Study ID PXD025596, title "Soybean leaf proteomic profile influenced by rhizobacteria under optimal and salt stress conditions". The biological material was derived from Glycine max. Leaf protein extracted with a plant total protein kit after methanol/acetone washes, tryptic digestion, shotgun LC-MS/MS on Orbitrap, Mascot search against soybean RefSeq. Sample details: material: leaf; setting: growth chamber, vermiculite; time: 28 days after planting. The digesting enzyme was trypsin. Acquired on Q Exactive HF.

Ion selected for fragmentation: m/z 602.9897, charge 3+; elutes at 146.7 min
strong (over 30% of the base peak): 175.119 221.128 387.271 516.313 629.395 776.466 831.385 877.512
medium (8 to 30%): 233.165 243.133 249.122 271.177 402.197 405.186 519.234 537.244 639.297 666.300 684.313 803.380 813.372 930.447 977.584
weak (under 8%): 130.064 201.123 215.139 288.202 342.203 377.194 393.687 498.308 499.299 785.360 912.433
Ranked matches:
  EGVHNFFVTFIEVLR (confidence 99%)
Molecular formula: C86H127N21O22
Precursor mass error: +0.5 ppm
Order not shown by the fragments: E1-N5
Fragment ions:
- 175.119: y1
- 201.123: VT internal
- 215.139: IE-CO internal
- 221.128: TF-CO internal
- 243.133: IE internal
- 249.122: TF internal
- 271.177: y2-NH3
- 288.202: y2
- 342.203: IEV internal
- 387.271: y3
- 405.186: b4-H2O
- 498.308: y4-H2O
- 516.313: y4
- 519.234: b5-H2O
- 537.244: b5
- 629.395: y5
- 666.300: b6-H2O
- 684.313: b6
- 776.466: y6
- 803.380: a7
- 813.372: b7-H2O
- 831.385: b7
- 877.512: y7
- 912.433: b8-H2O
- 930.447: b8